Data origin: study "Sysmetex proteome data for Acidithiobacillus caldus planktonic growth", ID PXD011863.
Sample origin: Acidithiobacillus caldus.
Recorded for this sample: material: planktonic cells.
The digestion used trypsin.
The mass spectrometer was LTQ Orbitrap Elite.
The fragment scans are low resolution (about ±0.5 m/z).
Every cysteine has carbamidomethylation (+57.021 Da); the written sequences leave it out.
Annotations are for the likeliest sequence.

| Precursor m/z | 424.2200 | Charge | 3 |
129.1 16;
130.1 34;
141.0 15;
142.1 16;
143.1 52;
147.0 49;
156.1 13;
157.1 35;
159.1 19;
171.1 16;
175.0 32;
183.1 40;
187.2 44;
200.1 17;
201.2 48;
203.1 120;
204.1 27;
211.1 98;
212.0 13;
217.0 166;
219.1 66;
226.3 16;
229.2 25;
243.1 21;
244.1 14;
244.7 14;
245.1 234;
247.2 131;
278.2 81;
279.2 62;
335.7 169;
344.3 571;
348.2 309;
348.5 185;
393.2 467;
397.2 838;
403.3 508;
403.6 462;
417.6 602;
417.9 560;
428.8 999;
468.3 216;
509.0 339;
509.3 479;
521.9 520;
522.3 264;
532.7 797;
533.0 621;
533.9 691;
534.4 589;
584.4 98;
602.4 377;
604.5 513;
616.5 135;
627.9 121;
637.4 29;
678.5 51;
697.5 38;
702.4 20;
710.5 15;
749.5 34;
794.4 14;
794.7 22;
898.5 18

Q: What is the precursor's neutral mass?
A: Neutral mass: 1269.638 Da; formula: (m/z − 1.00728) × 3.

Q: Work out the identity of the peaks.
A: y1 +K 147.0; y2 +M 278.2; y3++ +A 175.0; y6++ +IHA 335.7; y7++ +D 393.2; y8++ +A 428.8; y10++ +SV 521.9; y10+++ 348.2; b2 +EV 229.2; y1-NH3 130.1; b4-H2O 397.2; b5-H2O 468.3; a2 201.2; b2-H2O or y4++ 211.1

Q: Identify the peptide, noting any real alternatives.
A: EVSVADIHAAMK
Chance of being right: 0.99

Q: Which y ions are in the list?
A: y1, y2, y3, y6, y7, y8 and y10.

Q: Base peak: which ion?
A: The signal at m/z 428.8 is annotated y8++: the last 8 residues (ADIHAAMK), charge 2+.

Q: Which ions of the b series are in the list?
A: b2.